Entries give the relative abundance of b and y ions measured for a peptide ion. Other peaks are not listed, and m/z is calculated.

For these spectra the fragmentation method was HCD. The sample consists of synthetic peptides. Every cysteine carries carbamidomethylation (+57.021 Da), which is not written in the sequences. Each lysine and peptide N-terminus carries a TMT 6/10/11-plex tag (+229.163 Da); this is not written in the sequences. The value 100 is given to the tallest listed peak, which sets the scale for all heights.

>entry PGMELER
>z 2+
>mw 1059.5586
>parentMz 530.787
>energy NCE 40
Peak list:
175.119	100 [y1]
304.162	7 [y2]
327.223	1 [b1]
384.244	18 [b2]
417.246	18 [y3]
515.285	29 [b3]
546.288	5 [y4]
644.328	60 [b4]
677.329	3 [y5]
734.350	9 [y6]
757.412	15 [b5]

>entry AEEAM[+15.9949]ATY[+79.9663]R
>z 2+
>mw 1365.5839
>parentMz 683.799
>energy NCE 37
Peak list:
175.119	100 [y1]
301.207	62 [b1]
418.149	35 [y2]
430.250	69 [b2]
519.196	15 [y3]
559.292	81 [b3]
590.233	47 [y4]
630.330	79 [b4]
777.365	17 [b5]
808.306	7 [y6]
848.402	13 [b6]
949.450	4 [b7]

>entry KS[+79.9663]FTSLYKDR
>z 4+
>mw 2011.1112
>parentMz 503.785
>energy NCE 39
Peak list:
175.119	100 [y1]
290.146	4 [y2]
294.218	21 [b1 2+]
324.206	1 [y3 2+]
377.717	7 [b2 2+]
405.737	5 [y4 2+]
462.279	6 [y5 2+]
505.795	15 [y6 2+]
556.319	15 [y7 2+]
574.998	11 [b8 3+]
613.340	9 [b9 3+]
629.853	16 [y8 2+]
810.467	10 [y4]
923.551	2 [y5]
1010.583	2 [y6]

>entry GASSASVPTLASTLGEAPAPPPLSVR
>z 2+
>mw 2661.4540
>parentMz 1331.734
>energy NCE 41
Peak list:
175.119	15 [y1]
274.187	2 [y2]
287.192	13 [b1]
358.229	17 [b2]
361.219	4 [y3]
445.261	20 [b3]
532.293	32 [b4]
571.356	4 [y5]
603.330	46 [b5]
652.372	3 [y13 2+]
668.409	9 [y6]
690.362	100 [b6]
765.462	29 [y7]
789.430	35 [b7]
836.499	2 [y8]
933.552	18 [y9]
987.531	6 [b9]
1004.589	20 [y10]
1100.615	3 [b10]
1171.652	3 [b11]
1190.653	5 [y12]
1303.737	2 [y13]
1404.785	2 [y14]
1491.817	3 [y15]
1562.854	2 [y16]
1874.038	5 [y19]

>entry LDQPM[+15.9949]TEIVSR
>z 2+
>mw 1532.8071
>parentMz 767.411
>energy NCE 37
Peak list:
175.119	30 [y1]
262.151	7 [y2]
343.254	26 [b1]
361.219	5 [y3]
458.281	100 [b2]
474.303	23 [y4]
586.340	53 [b3]
603.346	25 [y5]
683.393	4 [b4]
704.394	10 [y6]
931.476	2 [b6]
948.482	4 [y8]
1060.518	6 [b7]
1076.541	5 [y9]
1173.602	3 [b8]
1191.567	3 [y10]
1359.703	2 [b10]

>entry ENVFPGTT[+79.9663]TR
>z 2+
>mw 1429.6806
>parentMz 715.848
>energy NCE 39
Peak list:
175.119	49 [y1]
276.167	63 [y2]
359.213	45 [b1]
473.256	63 [b2]
572.324	92 [b3]
719.393	100 [b4]
816.445	9 [b5]
873.467	15 [b6]

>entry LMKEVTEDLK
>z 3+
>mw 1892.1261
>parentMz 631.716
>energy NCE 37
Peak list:
343.254	26 [b1]
376.276	29 [y1]
416.280	11 [b3 2+]
474.295	12 [b2]
480.801	63 [b4 2+]
489.360	77 [y2]
530.335	36 [b5 2+]
580.859	15 [b6 2+]
604.387	22 [y3]
645.381	16 [b7 2+]
702.894	100 [b8 2+]
710.427	10 [y8 2+]
733.429	16 [y4]
759.436	13 [b9 2+]
775.947	31 [y9 2+]
831.553	2 [b3]
834.477	41 [y5]
933.545	16 [y6]
960.595	6 [b4]
1059.664	3 [b5]
1062.588	15 [y7]
1160.711	2 [b6]
1289.754	3 [b7]
1404.781	9 [b8]
1517.865	2 [b9]

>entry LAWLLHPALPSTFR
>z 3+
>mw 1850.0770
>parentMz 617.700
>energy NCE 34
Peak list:
175.119	5 [y1]
304.164	2 [y5 2+]
322.187	1 [y2]
343.254	4 [b1]
360.706	1 [y6 2+]
414.291	11 [b2]
444.751	7 [y8 2+]
482.303	11 [b6 2+]
510.267	2 [y4]
513.280	3 [y9 2+]
530.829	2 [b7 2+]
566.347	7 [b8 2+]
600.371	30 [b3]
607.320	38 [y5]
622.889	3 [b9 2+]
713.455	64 [b4]
720.404	12 [y6]
791.441	15 [y7]
826.539	67 [b5]
888.494	100 [y8]
963.598	5 [b6]
1025.553	7 [y9]
1138.637	2 [y10]

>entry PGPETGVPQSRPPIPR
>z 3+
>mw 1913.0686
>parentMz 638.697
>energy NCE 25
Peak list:
175.119	42 [y1]
272.172	16 [y2]
384.244	17 [b2]
524.307	25 [y9 2+]
579.361	62 [y5]
602.352	27 [y11 2+]
610.340	58 [b4]
652.875	93 [y12 2+]
668.365	94 [b11 2+]
765.923	49 [y14 2+]
768.409	53 [b6]
794.434	25 [y15 2+]
821.959	48 [b14 2+]
867.477	100 [b7]
870.486	49 [b15 2+]

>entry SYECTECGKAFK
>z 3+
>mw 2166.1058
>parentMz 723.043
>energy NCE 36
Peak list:
317.202	68 [b1]
376.276	100 [y1]
476.323	15 [y4 2+]
480.266	42 [b2]
504.834	29 [y5 2+]
523.344	68 [y2]
584.849	71 [y6 2+]
594.381	82 [y3]
609.308	81 [b3]
649.371	31 [y7 2+]
699.894	34 [y8 2+]
769.339	35 [b4]
779.910	58 [y9 2+]
787.373	84 [b9 2+]
822.892	47 [b10 2+]
844.431	71 [y10 2+]
870.386	26 [b5]
896.426	24 [b11 2+]
925.963	58 [y11 2+]
999.429	48 [b6]
1008.661	27 [y5]
1159.460	18 [b7]
1168.691	24 [y6]
1297.734	18 [y7]

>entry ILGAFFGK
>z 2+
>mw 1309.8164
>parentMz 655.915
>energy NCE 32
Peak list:
343.254	90 [b1]
376.276	15 [y1]
433.297	34 [y2]
456.338	53 [b2]
484.792	2 [y7 2+]
513.360	19 [b3]
580.366	32 [y3]
584.397	34 [b4]
727.434	33 [y4]
731.465	27 [b5]
798.471	18 [y5]
855.493	72 [y6]
878.534	19 [b6]
935.555	4 [b7]
968.577	100 [y7]